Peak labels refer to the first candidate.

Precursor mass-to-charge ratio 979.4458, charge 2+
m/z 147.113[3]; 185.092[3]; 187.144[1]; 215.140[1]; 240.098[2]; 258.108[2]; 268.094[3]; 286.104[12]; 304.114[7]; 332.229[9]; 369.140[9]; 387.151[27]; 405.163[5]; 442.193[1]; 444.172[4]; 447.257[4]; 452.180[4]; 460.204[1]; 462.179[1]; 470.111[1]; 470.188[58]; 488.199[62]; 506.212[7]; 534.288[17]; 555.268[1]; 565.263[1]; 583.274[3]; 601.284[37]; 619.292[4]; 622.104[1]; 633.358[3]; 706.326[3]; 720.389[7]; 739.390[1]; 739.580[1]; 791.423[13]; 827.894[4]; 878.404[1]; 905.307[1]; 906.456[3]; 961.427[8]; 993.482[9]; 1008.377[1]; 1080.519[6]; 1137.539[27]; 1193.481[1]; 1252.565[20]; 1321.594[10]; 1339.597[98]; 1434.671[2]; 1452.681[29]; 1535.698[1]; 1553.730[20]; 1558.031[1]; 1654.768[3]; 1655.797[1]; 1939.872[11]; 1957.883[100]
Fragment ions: 147.11 = y1, 332.23 = y3, 447.26 = y4, 534.29 = y5, 633.36 = y6, 720.39 = y7, 791.42 = y8, 906.46 = y9, 993.48 = y10, 1080.52 = y11, 1137.54 = y12, 1252.57 = y13, 1339.60 = y14, 1452.68 = y15, 1553.73 = y16, 1654.77 = y17, 827.89 = y17(2+), 304.11 = b3, 405.16 = b4, 506.21 = b5, 619.29 = b6, 706.33 = b7, 1321.59 = y14-H2O, 1434.67 = y15-H2O, 286.10 = b3-H2O, 387.15 = b4-H2O, 488.20 = b5-H2O, 601.28 = b6-H2O, 1957.88 = precursor, 187.14 = int. TI-CO, 215.14 = int. TI
Peptide: (+27.99)-SSTTTISDGSSDASVSDGKK (likely, 70%); S(+27.99)STTTISDGSSDASVSDGKK (long shot, 10%); SS(+27.99)TTTISDGSSDASVSDGKK (long shot, 10%)
The peaks do not settle the modification site.
Precursor neutral mass: 1956.877 Da

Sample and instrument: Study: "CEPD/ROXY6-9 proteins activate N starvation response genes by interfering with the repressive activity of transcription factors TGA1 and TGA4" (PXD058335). The sample material stems from Arabidopsis thaliana. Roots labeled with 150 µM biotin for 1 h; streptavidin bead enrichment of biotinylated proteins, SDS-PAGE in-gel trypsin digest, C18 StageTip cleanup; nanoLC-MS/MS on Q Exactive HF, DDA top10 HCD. Experimental condition: strain: Col-0; material: root; treatment: biotin 150 µM, 1 h; extract: streptavidin pull-down of biotinylated proteins. Proteins were cut into peptides with trypsin. Acquired on Q Exactive HF. The peak lists were processed by MaxQuant, which moves fragments of known charge to their 1+ m/z.